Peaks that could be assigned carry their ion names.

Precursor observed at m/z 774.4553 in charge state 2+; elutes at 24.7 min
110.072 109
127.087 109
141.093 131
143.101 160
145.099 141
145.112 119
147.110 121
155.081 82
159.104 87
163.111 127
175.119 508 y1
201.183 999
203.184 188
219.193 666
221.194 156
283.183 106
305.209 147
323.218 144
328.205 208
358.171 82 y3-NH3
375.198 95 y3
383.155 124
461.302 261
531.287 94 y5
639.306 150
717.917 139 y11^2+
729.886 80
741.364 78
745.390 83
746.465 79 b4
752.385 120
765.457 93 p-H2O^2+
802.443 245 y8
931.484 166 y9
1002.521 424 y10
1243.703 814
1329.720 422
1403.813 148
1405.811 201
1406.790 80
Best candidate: IK(itraq8)AEGTLGVAER
Reliability: 0.99
Calculated mass: 1546.8986 Da
Mass error: -1.6 ppm
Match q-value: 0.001
Species: Penaeus vannamei
Measured neutral mass: 1546.896 Da
Stretches of unproven order: G5-L7, G8-V9, A10-E11

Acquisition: Species: Penaeus vannamei. Protein digestion was performed with trypsin. Note that the instrument was Q Exactive HF.